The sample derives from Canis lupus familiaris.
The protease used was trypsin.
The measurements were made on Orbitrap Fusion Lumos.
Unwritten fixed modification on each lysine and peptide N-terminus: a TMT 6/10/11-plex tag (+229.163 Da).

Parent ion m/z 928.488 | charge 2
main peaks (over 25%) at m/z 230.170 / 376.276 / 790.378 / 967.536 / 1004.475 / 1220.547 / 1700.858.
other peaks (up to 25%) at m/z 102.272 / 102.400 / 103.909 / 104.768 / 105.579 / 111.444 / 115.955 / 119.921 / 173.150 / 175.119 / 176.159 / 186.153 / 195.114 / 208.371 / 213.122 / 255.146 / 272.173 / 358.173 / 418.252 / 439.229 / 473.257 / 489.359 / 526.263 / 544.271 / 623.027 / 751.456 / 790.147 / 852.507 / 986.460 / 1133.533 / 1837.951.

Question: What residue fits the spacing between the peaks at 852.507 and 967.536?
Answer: Gap of 115.029 observed, consistent with residue mass 115.027 for aspartate (D).

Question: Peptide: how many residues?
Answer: 12 residues.

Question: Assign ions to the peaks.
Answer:
tag ion	230.170
y1	376.276
b7	1004.475
y6	967.536
b9	1220.547
b5	790.378
y5	852.507
b2	418.252
y2	489.359
b8	1133.533
b7-H2O	986.460

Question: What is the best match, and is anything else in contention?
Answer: TSEENVDESFIK (0.99)